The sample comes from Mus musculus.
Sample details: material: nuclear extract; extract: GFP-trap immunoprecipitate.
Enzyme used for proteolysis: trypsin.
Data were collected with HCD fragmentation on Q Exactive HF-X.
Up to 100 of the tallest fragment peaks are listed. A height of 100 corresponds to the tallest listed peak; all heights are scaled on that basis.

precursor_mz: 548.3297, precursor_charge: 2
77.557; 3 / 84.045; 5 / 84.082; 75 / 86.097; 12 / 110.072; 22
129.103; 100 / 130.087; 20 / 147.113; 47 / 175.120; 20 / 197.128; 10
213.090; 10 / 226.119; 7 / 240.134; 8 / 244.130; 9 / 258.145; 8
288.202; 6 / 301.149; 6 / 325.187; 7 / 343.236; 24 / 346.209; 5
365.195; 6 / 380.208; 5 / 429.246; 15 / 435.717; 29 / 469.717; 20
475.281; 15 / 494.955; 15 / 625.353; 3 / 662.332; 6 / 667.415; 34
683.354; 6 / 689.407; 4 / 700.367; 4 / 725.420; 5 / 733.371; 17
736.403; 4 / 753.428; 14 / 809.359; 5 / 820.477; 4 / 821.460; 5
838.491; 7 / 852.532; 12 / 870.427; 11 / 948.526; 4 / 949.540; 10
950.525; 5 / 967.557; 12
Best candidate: KDGKPVQPVK, confident
PTMs: none; Formula: C49H86N14O14; Monoisotopic mass: 1094.6448 Da; Matched intensity: 62%; Backbone bonds with an ion: 6 of 9; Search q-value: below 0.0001; Source protein: Zinc finger matrin-type protein 2 (Zmat2, Q9CPW7); Position in protein: 36-45; Measured neutral mass: 1094.645 Da; Order not fixed by the main ion series: P5-Q7, P8-V9
Fragment annotation: y1-H2O 129.103, immonium K-NH3 84.082, y1 147.113, y6 667.415, y3 343.236, y1-NH3 130.087, b4 429.246, b9++ 475.281, b7 753.428, y9 967.557, y8 852.532, b9 949.540, b2 244.130, b2-H2O 226.119, internal PVQ 325.187, b3 301.149, immonium Q-NH3 84.045, y9-NH3 950.525, b7-NH3 736.403
Further peaks fit a co-eluting peptide: LNHAQQQMK (2+), giving b3 365.195, y5 662.332, y6 733.371, y7 870.427